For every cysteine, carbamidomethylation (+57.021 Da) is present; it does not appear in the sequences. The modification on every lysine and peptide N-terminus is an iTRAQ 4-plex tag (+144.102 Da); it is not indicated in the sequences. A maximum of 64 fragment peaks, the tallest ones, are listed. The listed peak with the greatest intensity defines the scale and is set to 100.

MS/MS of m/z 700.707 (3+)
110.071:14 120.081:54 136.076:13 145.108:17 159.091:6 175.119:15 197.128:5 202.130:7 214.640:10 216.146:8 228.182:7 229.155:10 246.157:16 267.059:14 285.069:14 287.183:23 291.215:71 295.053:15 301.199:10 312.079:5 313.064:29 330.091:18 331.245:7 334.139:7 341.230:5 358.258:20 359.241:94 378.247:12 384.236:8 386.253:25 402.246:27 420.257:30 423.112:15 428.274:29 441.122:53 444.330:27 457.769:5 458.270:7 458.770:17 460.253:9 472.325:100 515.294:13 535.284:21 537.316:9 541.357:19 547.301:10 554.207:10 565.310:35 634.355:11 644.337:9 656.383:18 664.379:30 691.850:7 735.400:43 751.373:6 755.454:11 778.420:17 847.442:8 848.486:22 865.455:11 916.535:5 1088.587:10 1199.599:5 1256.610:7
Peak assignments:
H immonium: 110.071
F immonium: 120.081
Y immonium: 136.076
cleaved tag: 145.108
b_1: 202.130
y_2++: 214.640
y_1: 291.215
b_2: 301.199
FGE internal: 334.139
b_3-H2O: 384.236
b_3: 402.246
y_2: 428.274
a_4: 537.316
y_3: 541.357
b_4-H2O: 547.301
b_4: 565.310
y_4: 656.383
b_5: 664.379
y_5: 755.454
b_6: 778.420
b_7-H2O: 847.442
b_7: 865.455
y_8: 1088.587
Sequence: GVTYVNSFGEFVDLHK (99%)
Elemental formula: C92[13C]6H146N22[15N]2O27
Theoretical neutral mass: 2099.0931 Da
Matched intensity: 37%
Backbone bonds with an ion: 13 of 15
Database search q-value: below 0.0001
Protein's organism: Mus musculus
Observed mass: 2099.099 Da
Order not fixed by the main ion series: G9-F11

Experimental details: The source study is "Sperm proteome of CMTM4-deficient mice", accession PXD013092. The sample comes from Mus musculus. Sample details: material: sperm; itraq mix: Cmtm4 knockout and wild type. Digestion: trypsin. MS used: Q Exactive.